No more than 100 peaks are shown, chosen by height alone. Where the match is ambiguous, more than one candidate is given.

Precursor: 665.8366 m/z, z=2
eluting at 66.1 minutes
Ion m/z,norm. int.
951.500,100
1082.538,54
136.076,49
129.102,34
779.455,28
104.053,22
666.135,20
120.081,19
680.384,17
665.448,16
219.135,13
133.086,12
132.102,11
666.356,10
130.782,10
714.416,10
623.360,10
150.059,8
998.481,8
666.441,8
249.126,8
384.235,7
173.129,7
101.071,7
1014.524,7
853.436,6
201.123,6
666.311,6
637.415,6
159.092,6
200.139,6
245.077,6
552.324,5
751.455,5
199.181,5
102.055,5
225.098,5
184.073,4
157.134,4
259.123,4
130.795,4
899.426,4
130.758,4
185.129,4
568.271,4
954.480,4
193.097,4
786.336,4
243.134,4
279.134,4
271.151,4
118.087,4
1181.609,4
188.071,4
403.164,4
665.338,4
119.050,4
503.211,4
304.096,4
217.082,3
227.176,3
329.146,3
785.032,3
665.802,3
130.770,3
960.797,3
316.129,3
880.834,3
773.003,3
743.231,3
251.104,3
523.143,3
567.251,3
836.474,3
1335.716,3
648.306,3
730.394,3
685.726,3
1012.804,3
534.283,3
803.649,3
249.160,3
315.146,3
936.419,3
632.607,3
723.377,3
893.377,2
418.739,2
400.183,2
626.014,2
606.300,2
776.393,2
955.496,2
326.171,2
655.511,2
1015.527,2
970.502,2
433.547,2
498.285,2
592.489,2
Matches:
  NRLPAAGVGDMVM (98%)
PTMs: none; Chemical formula: C55H95N17O17S2; Matched intensity: 38%; Backbone bonds with an ion: 10 of 12; Taxon: Homo sapiens
Ions assigned:
951.500 → b10
1082.538 → b11
779.455 → b8
104.053 → immonium M
680.384 → b7
623.360 → b6
150.059 → y1
249.126 → y2
384.235 → b3
552.324 → b5
751.455 → a8
271.151 → b2
1181.609 → b12
403.164 → internal-VGDM
304.096 → internal-GDM
329.146 → internal-GVGD
836.474 → b9
418.739 → b9(2+)

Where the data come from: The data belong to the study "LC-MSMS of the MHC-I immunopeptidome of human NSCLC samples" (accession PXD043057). Species sampled: Homo sapiens. Experimental condition: material: lung tumor tissue; clinical group: non-small cell lung carcinoma; extract: MHC class I immunoprecipitation (W6/32), eluted peptides. Take into account that no protease digestion was applied to these peptides. The measurements were made on orbitrap.